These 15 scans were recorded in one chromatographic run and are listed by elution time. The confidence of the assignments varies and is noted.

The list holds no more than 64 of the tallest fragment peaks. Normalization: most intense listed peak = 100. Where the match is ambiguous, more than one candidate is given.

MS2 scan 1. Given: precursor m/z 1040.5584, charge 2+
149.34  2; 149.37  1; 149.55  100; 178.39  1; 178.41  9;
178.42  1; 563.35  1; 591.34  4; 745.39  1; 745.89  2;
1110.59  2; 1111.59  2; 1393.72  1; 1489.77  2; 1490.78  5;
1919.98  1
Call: (+304.21)-TGQPPGQPSAPSQLSAPR (60%)
Observed mass: 2079.102 Da
Matched peaks:
563.35 a3
591.34 b3
745.39 y15 2+
1110.59 y11
1111.59 y11 iso1
1489.77 y15

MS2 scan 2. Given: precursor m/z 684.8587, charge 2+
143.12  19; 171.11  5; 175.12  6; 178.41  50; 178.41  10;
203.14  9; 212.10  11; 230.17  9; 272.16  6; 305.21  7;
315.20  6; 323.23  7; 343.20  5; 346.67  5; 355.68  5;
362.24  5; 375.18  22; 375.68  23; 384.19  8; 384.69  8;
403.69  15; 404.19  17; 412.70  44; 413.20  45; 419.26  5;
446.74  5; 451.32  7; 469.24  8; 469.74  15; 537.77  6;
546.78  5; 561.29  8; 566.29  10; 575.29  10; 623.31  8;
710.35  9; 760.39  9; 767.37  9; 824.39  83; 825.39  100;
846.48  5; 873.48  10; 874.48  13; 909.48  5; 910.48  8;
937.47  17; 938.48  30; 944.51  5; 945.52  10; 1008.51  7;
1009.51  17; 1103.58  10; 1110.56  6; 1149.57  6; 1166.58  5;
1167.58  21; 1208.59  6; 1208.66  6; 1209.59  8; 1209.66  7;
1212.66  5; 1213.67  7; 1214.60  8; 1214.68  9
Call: (+304.21)-GGM(+15.99)GSGGLATGIA (99%)
Modifications: a TMTpro tag on the N-terminus and oxidation on M3 | Monoisotopic mass: 1367.7040 Da | Intensity explained: 24% | Bond coverage: 10 of 12 | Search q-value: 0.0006 | Observed mass: 1367.703 Da
Matched peaks:
203.14 y2
305.21 whole tag
343.20 y4-H2O
362.24 b1
419.26 b2
566.29 b3
623.31 b4
710.35 b5
760.39 b7-CH4SO
767.37 b6
824.39 b7
873.48 b8-CH4SO
909.48 a8
937.47 b8
944.51 b9-CH4SO
1008.51 b9
1166.58 b11

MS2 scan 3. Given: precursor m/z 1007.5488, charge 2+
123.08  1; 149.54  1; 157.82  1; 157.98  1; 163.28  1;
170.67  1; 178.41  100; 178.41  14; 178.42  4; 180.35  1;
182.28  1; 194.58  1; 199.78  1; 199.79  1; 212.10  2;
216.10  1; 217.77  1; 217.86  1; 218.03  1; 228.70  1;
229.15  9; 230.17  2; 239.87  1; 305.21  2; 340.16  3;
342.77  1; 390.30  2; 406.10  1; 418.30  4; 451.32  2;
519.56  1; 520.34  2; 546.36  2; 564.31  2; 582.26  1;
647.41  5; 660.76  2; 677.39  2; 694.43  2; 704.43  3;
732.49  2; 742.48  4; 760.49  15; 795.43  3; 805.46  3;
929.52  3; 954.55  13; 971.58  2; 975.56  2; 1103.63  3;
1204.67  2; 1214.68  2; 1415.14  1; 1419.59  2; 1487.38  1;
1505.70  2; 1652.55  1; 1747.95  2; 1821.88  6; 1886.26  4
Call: (+304.21)-IQTLPNQNQSQTQPL (80%)
Observed mass: 2013.083 Da
Matched peaks:
229.15 y2
305.21 whole tag
340.16 internal-PNQ
390.30 a1
418.30 b1
546.36 b2
582.26 internal-PNQNQ
647.41 b3
732.49 a4
742.48 b4-H2O
760.49 b4
971.58 b6

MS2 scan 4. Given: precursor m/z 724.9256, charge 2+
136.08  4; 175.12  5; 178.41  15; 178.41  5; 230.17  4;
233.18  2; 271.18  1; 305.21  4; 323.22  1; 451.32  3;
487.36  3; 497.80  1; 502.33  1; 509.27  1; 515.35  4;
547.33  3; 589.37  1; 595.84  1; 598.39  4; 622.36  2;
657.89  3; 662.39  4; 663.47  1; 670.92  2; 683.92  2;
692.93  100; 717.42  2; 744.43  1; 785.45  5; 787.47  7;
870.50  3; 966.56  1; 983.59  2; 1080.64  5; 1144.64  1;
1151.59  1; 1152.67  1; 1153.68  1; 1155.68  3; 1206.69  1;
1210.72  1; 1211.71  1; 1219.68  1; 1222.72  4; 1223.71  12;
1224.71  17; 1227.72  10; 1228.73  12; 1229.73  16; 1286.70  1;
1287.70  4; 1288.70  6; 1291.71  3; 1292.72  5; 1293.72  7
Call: (+304.21)-PLM(+15.99)PTSTILR (70%)
Observed mass: 1447.837 Da
Matched peaks:
175.12 y1
271.18 y2-NH3
305.21 whole tag
487.36 a2
502.33 y4
515.35 b2
589.37 y5
598.39 b3-CH4SO
662.39 b3
692.93 p-CH4SO 2+
787.47 y7
870.50 y8-CH4SO
983.59 y9-CH4SO

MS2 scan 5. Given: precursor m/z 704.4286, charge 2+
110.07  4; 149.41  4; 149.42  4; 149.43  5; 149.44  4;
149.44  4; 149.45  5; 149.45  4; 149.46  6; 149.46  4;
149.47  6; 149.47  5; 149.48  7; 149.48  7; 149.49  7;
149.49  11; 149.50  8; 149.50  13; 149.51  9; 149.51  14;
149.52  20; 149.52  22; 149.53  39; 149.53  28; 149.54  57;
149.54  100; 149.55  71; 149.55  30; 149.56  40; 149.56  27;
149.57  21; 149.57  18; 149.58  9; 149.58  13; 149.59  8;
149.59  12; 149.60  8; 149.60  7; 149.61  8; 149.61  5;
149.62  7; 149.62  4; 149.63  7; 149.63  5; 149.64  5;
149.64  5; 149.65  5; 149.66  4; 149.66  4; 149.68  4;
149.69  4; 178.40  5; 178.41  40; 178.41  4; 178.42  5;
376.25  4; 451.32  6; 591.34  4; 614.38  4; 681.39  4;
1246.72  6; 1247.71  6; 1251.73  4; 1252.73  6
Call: (+304.21)-AFASIYK(+304.21) (40%)
Observed mass: 1406.843 Da
Matched peaks:
376.25 b1
451.32 y1
614.38 y2
681.39 b4

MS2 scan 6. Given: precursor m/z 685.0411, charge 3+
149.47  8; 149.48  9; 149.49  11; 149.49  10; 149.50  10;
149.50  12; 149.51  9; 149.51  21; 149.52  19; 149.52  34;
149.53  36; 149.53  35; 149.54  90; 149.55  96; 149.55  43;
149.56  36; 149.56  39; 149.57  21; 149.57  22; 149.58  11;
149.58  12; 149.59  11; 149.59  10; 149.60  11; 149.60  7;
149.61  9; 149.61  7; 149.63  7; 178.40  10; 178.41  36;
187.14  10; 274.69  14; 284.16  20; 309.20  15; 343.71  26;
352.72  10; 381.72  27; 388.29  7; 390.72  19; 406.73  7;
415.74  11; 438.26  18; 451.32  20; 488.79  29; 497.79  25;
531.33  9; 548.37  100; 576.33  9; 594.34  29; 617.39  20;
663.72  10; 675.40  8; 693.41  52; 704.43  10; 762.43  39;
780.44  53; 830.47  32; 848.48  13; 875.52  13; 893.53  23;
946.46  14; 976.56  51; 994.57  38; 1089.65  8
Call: (+304.21)-TTSVSLTIGSSS(+79.97)PK(+304.21) (98%)
Modifications: a TMTpro tag on the N-terminus, phosphorylation on S12 and a TMTpro tag on K14 | Monoisotopic mass: 2052.1001 Da | Intensity explained: 36% | Bond coverage: 8 of 13 | Observed mass: 2052.101 Da
Matched peaks:
274.69 y2 2+
309.20 y3-H3PO4 2+
352.72 y4-H3PO4 2+
451.32 y1
548.37 y2
576.33 b3-H2O
594.34 b3
617.39 y3-H3PO4
675.40 b4-H2O
693.41 b4
704.43 y4-H3PO4
762.43 b5-H2O
780.44 b5
848.48 y6-H3PO4
875.52 b6-H2O
893.53 b6
946.46 y6
976.56 b7-H2O
994.57 b7
1089.65 b8-H2O

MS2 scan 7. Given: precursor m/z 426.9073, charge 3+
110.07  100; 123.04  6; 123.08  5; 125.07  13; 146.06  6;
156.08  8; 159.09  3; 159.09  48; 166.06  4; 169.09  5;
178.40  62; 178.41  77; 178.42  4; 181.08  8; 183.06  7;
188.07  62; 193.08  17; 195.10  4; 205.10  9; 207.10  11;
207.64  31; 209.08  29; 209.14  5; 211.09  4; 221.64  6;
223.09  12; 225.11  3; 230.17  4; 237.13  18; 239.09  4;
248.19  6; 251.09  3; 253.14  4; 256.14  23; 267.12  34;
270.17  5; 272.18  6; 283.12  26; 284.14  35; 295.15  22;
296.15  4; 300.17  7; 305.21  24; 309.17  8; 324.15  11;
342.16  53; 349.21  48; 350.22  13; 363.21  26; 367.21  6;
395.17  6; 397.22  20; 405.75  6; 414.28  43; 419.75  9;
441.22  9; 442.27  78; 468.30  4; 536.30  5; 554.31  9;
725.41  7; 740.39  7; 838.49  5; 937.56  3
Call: (+304.21)-HPWIVHW (99%)
Modifications: a TMTpro tag on the N-terminus | Monoisotopic mass: 1277.6994 Da | Intensity explained: 43% | Bond coverage: 6 of 6 | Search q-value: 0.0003 | Observed mass: 1277.700 Da
Matched peaks:
110.07 imm H
159.09 imm W
205.10 y1
221.64 b1 2+
270.17 b2 2+
305.21 whole tag
324.15 y2-H2O
342.16 y2
350.22 internal-IVH
363.21 b3 2+
397.22 internal-PWI
414.28 a1
419.75 b4 2+
441.22 y3
442.27 b1
536.30 y4-H2O
554.31 y4
725.41 b3
740.39 y5
838.49 b4
937.56 b5

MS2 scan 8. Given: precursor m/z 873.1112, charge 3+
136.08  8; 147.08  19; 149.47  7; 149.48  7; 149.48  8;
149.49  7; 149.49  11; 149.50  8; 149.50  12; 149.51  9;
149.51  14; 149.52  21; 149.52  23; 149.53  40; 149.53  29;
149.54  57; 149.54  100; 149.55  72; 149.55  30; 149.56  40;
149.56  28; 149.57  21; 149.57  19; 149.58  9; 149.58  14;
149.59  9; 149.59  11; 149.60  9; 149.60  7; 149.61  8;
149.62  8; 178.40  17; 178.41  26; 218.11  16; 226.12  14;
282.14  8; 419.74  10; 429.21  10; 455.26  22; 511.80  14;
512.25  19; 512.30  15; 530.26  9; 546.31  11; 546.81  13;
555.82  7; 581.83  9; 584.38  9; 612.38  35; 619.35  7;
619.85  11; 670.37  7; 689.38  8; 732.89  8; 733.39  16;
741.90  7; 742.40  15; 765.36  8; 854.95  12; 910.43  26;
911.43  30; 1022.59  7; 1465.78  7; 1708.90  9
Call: (+304.21)-LGHPEALSAGTGSPQPPSFTYAQ (90%)
Modifications: a TMTpro tag on the N-terminus | Monoisotopic mass: 2616.3145 Da | Intensity explained: 25% | Bond coverage: 9 of 22 | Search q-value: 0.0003 | Observed mass: 2616.312 Da
Matched peaks:
136.08 imm Y
147.08 y1
218.11 y2
419.74 b5 2+
455.26 b6 2+
511.80 b7 2+
512.30 b7 2+ iso1
546.31 b8-H2O 2+
546.81 b8-H2O 2+ iso1
581.83 b9-H2O 2+
584.38 a3
612.38 b3
619.35 b10 2+
689.38 b12-H2O 2+
732.89 b13-H2O 2+
741.90 b13 2+
910.43 y8
911.43 y8 iso1
1022.59 b7

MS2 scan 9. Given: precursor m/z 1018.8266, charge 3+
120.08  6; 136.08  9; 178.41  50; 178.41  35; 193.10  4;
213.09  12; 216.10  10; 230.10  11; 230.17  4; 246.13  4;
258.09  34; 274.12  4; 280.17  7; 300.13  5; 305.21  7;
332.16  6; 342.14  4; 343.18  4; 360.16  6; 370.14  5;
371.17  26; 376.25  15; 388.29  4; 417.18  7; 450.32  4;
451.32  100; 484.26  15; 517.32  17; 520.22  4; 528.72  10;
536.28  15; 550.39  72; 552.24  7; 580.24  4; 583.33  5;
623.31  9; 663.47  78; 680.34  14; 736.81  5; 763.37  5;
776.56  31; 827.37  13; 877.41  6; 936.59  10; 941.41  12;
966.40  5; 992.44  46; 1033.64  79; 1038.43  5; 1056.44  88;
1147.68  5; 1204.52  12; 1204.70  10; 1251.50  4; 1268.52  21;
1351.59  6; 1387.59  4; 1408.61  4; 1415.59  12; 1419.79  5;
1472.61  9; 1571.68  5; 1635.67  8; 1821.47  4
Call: (+304.21)-AC(+57.02)SGM(+15.99)NDPDFGYSQGNPC(+57.02)ILVK(+304.21) (99%)
Modifications: a TMTpro tag on the N-terminus, carbamidomethylation on C2, oxidation on M5, carbamidomethylation on C18 and a TMTpro tag on K22 | Monoisotopic mass: 3053.4542 Da | Intensity explained: 85% | Bond coverage: 19 of 21 | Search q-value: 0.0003 | Observed mass: 3053.458 Da
Matched peaks:
120.08 imm F
136.08 imm Y
213.09 internal-DP
216.10 internal-SQ
230.10 internal-PC(+57.02)-CO
246.13 internal-C(+57.02)I-CO
258.09 internal-PC(+57.02)
274.12 internal-C(+57.02)I
300.13 internal-QGN
305.21 whole tag
360.16 internal-PDF
371.17 internal-PC(+57.02)I
376.25 b1
417.18 internal-PDFG
451.32 y1
484.26 internal-PC(+57.02)IL
517.32 y6 2+
536.28 b2
550.39 y2
580.24 internal-PDFGY
583.33 internal-PC(+57.02)ILV
623.31 b3
663.47 y3
680.34 b4
763.37 b5-CH4SO
776.56 y4
827.37 b5
877.41 b6-CH4SO
936.59 y5
941.41 b6
992.44 b7-CH4SO
1033.64 y6
1038.43 b7-H2O
1056.44 b7
1147.68 y7
1204.52 b9-CH4SO
1204.70 y8
1251.50 b9-NH3
1268.52 b9
1351.59 b10-CH4SO
1387.59 a10
1408.61 b11-CH4SO
1415.59 b10
1419.79 y10
1472.61 b11
1571.68 b12-CH4SO
1635.67 b12

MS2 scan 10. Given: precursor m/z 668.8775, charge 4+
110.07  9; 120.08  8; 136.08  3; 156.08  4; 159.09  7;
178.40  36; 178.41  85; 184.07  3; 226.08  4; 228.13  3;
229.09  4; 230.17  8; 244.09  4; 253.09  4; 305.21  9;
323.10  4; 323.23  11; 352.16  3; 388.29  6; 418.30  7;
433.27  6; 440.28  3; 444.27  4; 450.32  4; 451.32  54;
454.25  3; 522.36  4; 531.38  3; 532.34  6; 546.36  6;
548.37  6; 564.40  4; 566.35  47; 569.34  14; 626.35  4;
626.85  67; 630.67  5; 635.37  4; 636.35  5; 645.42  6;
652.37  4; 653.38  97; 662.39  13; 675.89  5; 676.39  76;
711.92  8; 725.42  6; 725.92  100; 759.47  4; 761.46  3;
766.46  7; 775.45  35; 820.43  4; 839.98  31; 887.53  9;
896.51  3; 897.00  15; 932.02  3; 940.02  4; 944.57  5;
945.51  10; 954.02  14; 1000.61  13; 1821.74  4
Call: (+304.21)-QLVNQLHDVVVENNLSDK(+304.21) (99%)
Modifications: a TMTpro tag on the N-terminus and a TMTpro tag on K18 | Monoisotopic mass: 2671.4790 Da | Intensity explained: 69% | Bond coverage: 17 of 17 | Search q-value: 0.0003 | Observed mass: 2671.481 Da
Matched peaks:
110.07 imm H
226.08 internal-EN-H2O
228.13 internal-NL
229.09 internal-NN
244.09 internal-EN
253.09 internal-HD
305.21 whole tag
352.16 internal-HDV
433.27 b1
451.32 y1
546.36 b2
566.35 y2
569.34 b7 2+
626.85 b8 2+
635.37 y3-H2O
636.35 y3-NH3
645.42 b3
653.38 y3
676.39 b9 2+
725.92 b10 2+
759.47 b4
766.46 y4
775.45 b11 2+
839.98 b12 2+
887.53 b5
897.00 b13 2+
945.51 b14-NH3 2+
954.02 b14 2+
1000.61 b6

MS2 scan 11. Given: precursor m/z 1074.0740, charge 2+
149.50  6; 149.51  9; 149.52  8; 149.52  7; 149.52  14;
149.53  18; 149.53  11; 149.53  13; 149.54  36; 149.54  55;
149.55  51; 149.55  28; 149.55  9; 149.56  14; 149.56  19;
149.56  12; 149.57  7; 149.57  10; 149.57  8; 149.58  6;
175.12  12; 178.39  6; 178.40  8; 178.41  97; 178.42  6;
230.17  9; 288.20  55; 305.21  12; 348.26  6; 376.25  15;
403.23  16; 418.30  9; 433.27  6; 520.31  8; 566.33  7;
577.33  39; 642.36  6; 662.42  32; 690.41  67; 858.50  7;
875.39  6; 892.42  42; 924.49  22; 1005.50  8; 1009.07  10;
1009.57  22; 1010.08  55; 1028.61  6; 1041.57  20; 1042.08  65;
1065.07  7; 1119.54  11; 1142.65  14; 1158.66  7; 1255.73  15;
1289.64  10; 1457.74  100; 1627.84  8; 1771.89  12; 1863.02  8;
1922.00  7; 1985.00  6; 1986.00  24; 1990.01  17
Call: (+304.21)-AGSGIPAGINIPNYDDLR (99%)
Modifications: a TMTpro tag on the N-terminus | Monoisotopic mass: 2146.1343 Da | Intensity explained: 41% | Bond coverage: 12 of 17 | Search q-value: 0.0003 | Observed mass: 2146.133 Da
Matched peaks:
175.12 y1
288.20 y2
305.21 whole tag
348.26 a1
376.25 b1
403.23 y3
433.27 b2
520.31 b3
566.33 internal-PAGINI
577.33 b4
662.42 a5
690.41 b5
858.50 b7
875.39 y7-NH3
892.42 y7
1005.50 y8
1028.61 b9
1065.07 p-H2O 2+
1119.54 y9
1142.65 b10
1255.73 b11
1289.64 y11
1457.74 y13
1627.84 y15
1771.89 y17

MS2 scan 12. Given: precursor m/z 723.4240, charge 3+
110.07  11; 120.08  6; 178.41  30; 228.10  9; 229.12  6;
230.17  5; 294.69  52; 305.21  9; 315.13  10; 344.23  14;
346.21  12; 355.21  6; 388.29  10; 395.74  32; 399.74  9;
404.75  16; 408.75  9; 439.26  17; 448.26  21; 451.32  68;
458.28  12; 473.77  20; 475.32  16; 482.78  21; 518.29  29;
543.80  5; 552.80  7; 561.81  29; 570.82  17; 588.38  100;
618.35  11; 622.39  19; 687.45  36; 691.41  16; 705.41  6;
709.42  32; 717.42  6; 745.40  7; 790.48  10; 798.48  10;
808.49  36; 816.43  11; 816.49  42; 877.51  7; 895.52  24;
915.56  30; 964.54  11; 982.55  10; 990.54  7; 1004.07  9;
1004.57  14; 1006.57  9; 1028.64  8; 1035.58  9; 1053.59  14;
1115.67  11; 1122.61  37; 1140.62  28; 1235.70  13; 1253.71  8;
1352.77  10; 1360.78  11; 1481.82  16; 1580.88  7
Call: (+304.21)-GIFSVSSASLVEVHK(+304.21) (99%)
Modifications: a TMTpro tag on the N-terminus and a TMTpro tag on K15 | Monoisotopic mass: 2167.2498 Da | Intensity explained: 68% | Bond coverage: 13 of 14 | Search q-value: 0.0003 | Observed mass: 2167.250 Da
Matched peaks:
110.07 imm H
120.08 imm F
229.12 internal-VE
294.69 y2 2+
305.21 whole tag
344.23 y3 2+
399.74 y4-H2O 2+
408.75 y4 2+
451.32 y1
458.28 y5 2+
475.32 b2
588.38 y2
622.39 b3
687.45 y3
691.41 b4-H2O
709.42 b4
717.42 p-H2O 3+
790.48 b5-H2O
798.48 y4-H2O
808.49 b5
816.49 y4
877.51 b6-H2O
895.52 b6
915.56 y5
964.54 b7-H2O
982.55 b7
1028.64 y6
1035.58 b8-H2O
1053.59 b8
1115.67 y7
1122.61 b9-H2O
1140.62 b9
1235.70 b10-H2O
1253.71 b10
1352.77 b11
1360.78 y10
1481.82 b12
1580.88 b13

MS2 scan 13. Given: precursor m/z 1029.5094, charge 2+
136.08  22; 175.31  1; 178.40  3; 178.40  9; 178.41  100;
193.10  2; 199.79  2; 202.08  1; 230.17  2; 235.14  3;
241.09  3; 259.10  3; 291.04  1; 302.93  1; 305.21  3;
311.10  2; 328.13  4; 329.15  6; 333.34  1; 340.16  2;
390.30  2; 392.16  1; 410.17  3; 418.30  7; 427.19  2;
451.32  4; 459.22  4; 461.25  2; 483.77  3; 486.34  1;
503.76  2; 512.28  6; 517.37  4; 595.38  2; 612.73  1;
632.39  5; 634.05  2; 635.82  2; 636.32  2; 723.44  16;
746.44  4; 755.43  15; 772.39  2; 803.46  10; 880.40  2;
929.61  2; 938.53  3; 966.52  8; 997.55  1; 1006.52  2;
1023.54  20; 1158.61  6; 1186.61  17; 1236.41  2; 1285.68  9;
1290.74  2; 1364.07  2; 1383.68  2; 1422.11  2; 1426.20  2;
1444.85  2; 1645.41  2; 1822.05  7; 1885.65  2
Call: (+304.21)-IVDNGYGYVSNGSVYF (99%)
Modifications: a TMTpro tag on the N-terminus | Monoisotopic mass: 2057.0067 Da | Intensity explained: 37% | Bond coverage: 10 of 15 | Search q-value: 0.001 | Observed mass: 2057.004 Da
Matched peaks:
136.08 imm Y
241.09 internal-SNG-H2O
259.10 internal-SNG
305.21 whole tag
329.15 y2
390.30 a1
392.16 internal-NGYG
418.30 b1
517.37 b2
632.39 b3
746.44 b4
803.46 b5
938.53 a6
966.52 b6
1006.52 b7-NH3
1023.54 b7
1158.61 a8
1186.61 b8
1285.68 b9

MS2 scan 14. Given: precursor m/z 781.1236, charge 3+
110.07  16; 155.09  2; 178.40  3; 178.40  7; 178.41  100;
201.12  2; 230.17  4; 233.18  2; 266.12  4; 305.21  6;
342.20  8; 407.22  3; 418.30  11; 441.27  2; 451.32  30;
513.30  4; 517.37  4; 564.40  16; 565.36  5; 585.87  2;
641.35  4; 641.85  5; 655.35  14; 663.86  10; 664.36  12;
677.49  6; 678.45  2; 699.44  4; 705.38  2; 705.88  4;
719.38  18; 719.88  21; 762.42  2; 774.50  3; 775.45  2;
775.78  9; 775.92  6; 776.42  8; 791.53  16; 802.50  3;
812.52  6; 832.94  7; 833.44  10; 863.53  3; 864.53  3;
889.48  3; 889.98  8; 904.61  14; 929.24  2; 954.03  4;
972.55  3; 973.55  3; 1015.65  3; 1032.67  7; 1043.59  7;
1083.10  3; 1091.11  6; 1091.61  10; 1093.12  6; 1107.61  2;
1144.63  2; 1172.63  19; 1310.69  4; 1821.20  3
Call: (+304.21)-LVE(-18.01)ALC(+57.02)AEHQINLIK(+304.21) (90%)
Modifications: a TMTpro tag on the N-terminus, dehydration on E3, carbamidomethylation on C6 and a TMTpro tag on K15 | Monoisotopic mass: 2340.3485 Da | Intensity explained: 52% | Bond coverage: 13 of 14 | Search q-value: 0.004 | Observed mass: 2340.349 Da
Matched peaks:
110.07 imm H
266.12 internal-HQ
305.21 whole tag
418.30 b1
451.32 y1
517.37 b2
564.40 y2
655.35 b9 2+
677.49 y3
699.44 b4
719.38 b10 2+
719.88 b10 2+ iso1
774.50 y4-NH3
775.45 p-NH3 3+
775.92 b11 2+
776.42 b11 2+ iso1
791.53 y4
812.52 b5
832.94 b12 2+
833.44 b12 2+ iso1
889.48 b13 2+
904.61 y5
954.03 y14-NH3 2+
972.55 b6
973.55 b6 iso1
1015.65 y6-NH3
1032.67 y6
1043.59 b7
1144.63 a8
1172.63 b8

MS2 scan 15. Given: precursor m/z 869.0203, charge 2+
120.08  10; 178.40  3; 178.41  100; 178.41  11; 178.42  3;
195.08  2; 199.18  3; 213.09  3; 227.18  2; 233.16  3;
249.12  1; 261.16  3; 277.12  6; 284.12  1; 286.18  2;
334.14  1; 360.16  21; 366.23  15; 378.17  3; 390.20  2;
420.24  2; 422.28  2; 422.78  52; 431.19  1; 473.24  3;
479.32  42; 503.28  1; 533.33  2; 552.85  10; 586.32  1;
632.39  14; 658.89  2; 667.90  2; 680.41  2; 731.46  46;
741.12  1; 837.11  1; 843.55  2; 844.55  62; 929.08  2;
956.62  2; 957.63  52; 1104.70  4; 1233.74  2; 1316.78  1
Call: (+304.21)-DLVVLLFETALLS (99%)
Modifications: a TMTpro tag on the N-terminus | Monoisotopic mass: 1736.0296 Da | Intensity explained: 44% | Bond coverage: 8 of 12 | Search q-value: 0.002 | Observed mass: 1736.026 Da
Matched peaks:
120.08 imm F
286.18 internal-TAL
360.16 internal-FET-H2O
378.17 internal-FET
390.20 internal-LFE
420.24 b1
503.28 internal-LLFE
533.33 b2
632.39 b3
731.46 b4
844.55 b5
957.63 b6
1104.70 b7
1233.74 b8
1316.78 b9-H2O

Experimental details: Sample from Homo sapiens. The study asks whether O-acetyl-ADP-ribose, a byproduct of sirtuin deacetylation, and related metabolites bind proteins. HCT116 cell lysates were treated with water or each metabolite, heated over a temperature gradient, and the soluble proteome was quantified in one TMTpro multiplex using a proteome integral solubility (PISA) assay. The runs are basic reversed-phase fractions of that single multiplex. Experimental condition: strain: HCT116; material: cell lysate; extract: soluble fraction after 48-58 °C heat gradient; multiplexed treatments: water control, O-acetyl-ADP-ribose, ADP-ribose, nicotinamide, NAD, AMP (1 mM each). The digest was prepared with trypsin. Spectra from Orbitrap Fusion Lumos, fragmentation method HCD.